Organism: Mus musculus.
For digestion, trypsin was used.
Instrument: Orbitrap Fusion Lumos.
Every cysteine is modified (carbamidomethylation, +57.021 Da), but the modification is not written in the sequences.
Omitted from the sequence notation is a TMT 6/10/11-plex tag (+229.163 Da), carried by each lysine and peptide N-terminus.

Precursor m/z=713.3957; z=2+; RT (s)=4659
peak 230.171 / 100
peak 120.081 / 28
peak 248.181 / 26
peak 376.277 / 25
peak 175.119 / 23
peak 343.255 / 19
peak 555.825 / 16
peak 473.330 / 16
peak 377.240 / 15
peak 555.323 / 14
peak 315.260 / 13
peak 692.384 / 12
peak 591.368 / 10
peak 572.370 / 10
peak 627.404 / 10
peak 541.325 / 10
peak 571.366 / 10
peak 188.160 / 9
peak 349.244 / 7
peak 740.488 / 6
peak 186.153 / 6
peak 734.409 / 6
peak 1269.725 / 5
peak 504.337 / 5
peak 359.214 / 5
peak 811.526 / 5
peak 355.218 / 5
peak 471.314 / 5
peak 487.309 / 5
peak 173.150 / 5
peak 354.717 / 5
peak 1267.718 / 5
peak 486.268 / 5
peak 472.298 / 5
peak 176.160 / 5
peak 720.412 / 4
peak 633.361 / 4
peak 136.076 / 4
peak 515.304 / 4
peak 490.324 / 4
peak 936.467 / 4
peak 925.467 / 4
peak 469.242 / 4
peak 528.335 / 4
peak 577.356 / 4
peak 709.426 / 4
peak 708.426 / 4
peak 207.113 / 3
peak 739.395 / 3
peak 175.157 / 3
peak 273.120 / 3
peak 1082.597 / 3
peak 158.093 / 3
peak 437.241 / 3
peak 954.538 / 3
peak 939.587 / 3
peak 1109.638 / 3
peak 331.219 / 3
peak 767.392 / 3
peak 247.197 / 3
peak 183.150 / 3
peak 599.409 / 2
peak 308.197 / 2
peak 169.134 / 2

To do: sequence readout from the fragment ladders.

The precursor at m/z 713.3957 with charge 2+ has a neutral mass of 1424.777 Da.

y ladder as read from the C-terminus, with water plus a proton (19.018) as the base:
y1 376.277: +357.259 = K(+229.16)
y2 473.330: +97.053 = P
y3 633.361: +160.031 = C(+57.02)
y4 734.409: +101.048 = T
y6 936.467: +202.058 = a gap, perhaps A + M, or D + S
What remains between the final y ion and the whole peptide (MH+)? 489.32 = a gap, perhaps F + L/I, after taking off the terminal +229.16

b series, read from the N-terminus, beginning at a proton (1.007):
b1 377.240: +376.233 = F with the terminal +229.16
b2 490.324: +113.084 = L/I
b3 577.356: +87.032 = S
b4 692.384: +115.028 = D

matched_peptide = FISDTCPK; calculated_mass = 1424.774 Da. Caveat: nothing in these steps tells L from I.

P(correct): 99%
Assignments: 230.171 intact tag | 120.081 immonium F | 376.277 y1 | 473.330 y2 | 377.240 b1 | 692.384 b4 | 349.244 a1 | 734.409 y4 | 633.361 y3 | 490.324 b2 | 936.467 y6 | 577.356 b3